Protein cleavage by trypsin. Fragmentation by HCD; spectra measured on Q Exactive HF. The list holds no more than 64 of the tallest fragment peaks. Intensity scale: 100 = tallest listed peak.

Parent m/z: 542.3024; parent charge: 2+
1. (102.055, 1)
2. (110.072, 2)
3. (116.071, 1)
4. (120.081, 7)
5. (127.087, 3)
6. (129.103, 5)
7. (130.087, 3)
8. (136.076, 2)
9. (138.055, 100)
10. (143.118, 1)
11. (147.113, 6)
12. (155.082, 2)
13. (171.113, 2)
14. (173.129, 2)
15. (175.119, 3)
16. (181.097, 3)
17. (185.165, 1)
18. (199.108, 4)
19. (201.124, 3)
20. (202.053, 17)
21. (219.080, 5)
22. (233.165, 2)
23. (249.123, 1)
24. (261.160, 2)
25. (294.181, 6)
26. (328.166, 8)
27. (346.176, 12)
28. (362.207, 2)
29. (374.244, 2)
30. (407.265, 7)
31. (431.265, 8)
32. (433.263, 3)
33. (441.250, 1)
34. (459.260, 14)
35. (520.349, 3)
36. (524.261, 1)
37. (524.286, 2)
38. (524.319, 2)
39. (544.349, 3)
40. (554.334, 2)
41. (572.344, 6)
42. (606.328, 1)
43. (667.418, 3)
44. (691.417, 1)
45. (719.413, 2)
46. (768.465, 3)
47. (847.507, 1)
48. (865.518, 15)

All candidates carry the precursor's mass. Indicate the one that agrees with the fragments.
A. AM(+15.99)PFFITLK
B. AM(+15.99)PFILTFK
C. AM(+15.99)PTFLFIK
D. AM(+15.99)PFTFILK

C. Series b and y, matched ions: 5 for A, 6 for B, 8 for C and 6 for D.

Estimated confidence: 85%
Other contenders: AM(+15.99)PTFFLIK - 10%
Peaks accounted for under the best match: [(120.081, "immonium F"), (129.103, "y1-H2O"), (130.087, "y1-NH3"), (147.113, "y1"), (155.082, "b2-CH4SO"), (219.080, "b2"), (407.265, "y3"), (433.263, "y7²⁺"), (520.349, "y4"), (667.418, "y5"), (768.465, "y6"), (847.507, "y7-H2O"), (865.518, "y7")]